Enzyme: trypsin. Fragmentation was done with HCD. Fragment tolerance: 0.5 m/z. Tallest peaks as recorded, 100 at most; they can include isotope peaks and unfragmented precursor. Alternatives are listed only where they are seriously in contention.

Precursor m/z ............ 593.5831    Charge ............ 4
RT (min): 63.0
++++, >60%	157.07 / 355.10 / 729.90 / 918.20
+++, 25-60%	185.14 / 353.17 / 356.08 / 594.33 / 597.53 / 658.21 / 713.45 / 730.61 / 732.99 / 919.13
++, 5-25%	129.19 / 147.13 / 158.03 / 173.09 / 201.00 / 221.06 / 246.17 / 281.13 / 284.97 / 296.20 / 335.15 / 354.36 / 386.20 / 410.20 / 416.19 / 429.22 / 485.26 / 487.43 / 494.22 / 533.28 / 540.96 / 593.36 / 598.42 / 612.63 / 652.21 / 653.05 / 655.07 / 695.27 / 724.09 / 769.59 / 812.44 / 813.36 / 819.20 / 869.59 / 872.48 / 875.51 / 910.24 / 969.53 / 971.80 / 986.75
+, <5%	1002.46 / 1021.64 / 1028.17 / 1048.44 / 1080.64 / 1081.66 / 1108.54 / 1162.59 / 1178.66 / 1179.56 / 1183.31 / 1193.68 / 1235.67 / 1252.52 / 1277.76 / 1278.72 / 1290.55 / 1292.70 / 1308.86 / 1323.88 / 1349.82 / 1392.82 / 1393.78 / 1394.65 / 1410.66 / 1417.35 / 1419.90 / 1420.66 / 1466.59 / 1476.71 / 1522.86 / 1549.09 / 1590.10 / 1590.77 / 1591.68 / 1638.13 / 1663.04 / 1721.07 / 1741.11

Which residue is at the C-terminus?
Residue: lysine (K).

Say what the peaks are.
147.13 = y1 | 246.17 = y2 | 416.19 = y4 | 487.43 = y5 | 713.45 = y7 | 1080.64 = y10 | 1193.68 = y11 | 597.53 = y11²⁺ | 1308.86 = y12 | 655.07 = y12²⁺ | 769.59 = y14²⁺ | 819.20 = y15²⁺ | 918.20 = y17²⁺ | 612.63 = y17³⁺ | 986.75 = y18²⁺ | 658.21 = y18³⁺ | 729.90 = y20³⁺ | 185.14 = b2 | 1178.66 = b11 | 129.19 = y1-H2O | 969.53 = b18-H2O²⁺ | 157.07 = a2 | 869.59 = y8 or y16²⁺ | 1081.66 = y10 M+1 | 1179.56 = b11 M+1

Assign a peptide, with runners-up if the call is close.
ALSQHPTVNDDLPNRIIAGLVK
Est. probability: 0.99